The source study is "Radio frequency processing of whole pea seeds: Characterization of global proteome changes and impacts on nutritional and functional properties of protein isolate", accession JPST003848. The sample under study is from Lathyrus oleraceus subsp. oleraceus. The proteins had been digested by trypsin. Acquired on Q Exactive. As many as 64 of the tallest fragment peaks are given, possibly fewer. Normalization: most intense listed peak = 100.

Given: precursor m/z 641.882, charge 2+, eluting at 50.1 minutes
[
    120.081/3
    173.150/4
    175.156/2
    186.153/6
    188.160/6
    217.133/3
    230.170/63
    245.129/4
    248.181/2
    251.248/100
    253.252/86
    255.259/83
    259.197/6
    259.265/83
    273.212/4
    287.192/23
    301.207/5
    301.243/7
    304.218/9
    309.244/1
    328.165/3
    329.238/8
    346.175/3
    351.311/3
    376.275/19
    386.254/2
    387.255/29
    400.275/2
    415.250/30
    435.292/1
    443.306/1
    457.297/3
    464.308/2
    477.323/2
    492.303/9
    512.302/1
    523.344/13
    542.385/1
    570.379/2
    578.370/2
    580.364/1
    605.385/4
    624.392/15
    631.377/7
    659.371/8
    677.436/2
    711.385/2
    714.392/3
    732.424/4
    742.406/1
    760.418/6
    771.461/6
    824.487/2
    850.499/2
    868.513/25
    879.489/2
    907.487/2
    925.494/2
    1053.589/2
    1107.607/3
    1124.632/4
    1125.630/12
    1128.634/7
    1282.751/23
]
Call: [TMT6plex]-GQPFTFK[TMT6plex] (0.99)
Monoisotopic mass: 1281.7487 Da; Taxon: Pisum sativum; Measured neutral mass: 1281.749 Da
Assignments: 230.170: intact tag, 415.250: b2, 387.255: a2, 868.513: y5, 287.192: b1, 1282.751: prec, 376.275: y1, 624.392: y3, 523.344: y2, 659.371: b4, 631.377: a4, 771.461: y4, 760.418: b5, 259.197: a1, 732.424: a5, 346.175: int(PFT), 328.165: int(PFT-H2O), 120.081: Imm-F, 879.489: a6, 907.487: b6, 850.499: y5-H2O, 512.302: b3, 742.406: b5-H2O